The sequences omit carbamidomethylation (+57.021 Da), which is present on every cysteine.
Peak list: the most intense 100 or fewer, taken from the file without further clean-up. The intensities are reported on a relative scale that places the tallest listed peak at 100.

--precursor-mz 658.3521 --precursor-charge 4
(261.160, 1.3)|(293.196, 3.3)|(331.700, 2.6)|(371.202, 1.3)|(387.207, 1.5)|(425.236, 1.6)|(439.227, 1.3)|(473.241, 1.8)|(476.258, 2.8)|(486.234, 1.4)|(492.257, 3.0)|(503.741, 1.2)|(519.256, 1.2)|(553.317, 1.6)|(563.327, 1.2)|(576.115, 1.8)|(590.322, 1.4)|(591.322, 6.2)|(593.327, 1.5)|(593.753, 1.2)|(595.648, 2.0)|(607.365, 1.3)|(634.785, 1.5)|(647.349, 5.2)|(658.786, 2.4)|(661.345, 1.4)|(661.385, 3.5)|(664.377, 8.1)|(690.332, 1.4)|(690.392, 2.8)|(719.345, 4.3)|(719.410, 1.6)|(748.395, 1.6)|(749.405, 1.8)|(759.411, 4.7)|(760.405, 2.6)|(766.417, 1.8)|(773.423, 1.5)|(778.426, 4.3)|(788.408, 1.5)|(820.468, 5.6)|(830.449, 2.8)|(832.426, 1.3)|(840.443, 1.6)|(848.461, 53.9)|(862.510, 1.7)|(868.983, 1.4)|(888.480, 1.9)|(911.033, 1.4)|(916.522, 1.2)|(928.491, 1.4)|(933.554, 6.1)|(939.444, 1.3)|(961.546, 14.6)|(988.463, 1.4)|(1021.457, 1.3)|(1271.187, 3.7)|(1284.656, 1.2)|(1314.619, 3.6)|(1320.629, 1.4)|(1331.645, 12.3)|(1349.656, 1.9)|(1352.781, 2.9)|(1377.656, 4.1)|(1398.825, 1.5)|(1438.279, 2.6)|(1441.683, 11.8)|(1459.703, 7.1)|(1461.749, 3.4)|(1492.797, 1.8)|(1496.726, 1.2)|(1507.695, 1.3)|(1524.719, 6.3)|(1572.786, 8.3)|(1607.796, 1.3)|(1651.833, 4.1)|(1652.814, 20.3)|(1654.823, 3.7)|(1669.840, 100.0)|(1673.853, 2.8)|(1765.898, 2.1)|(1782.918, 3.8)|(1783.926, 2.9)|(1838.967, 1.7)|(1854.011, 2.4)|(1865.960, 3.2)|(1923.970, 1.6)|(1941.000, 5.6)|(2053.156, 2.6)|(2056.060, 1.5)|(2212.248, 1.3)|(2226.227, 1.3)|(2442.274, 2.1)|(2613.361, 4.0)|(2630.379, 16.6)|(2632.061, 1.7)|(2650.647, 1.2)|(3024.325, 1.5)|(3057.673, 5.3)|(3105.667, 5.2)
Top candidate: TKQDFQELIKTEHALLEGFNIR (0.60)
Measured neutral mass: 2629.379 Da
Fragment ions: y7 = 848.461 | y8 = 961.546 | b4 = 473.241 | b12 = 1461.749 | b14 = 1669.840 | b15 = 1782.918 | y7-H2O = 830.449 | y15-NH3^2+ = 868.983 | b14-H2O = 1651.833 | b14-NH3 = 1652.814 | b15-NH3 = 1765.898 | parent = 2630.379 | int. KQDF = 519.256 | b15 isotope = 1783.926

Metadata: Sample from Mus musculus. The sample: treatment: proximity-dependent biotinylation of Lima1 interactors; extract: anti-biotin antibody enrichment of biotinylated peptides. Protein cleavage by trypsin. Measurements were performed with timsTOF Pro as the instrument. Fragment m/z values are singly charged equivalents where a charge could be assigned, and as recorded otherwise.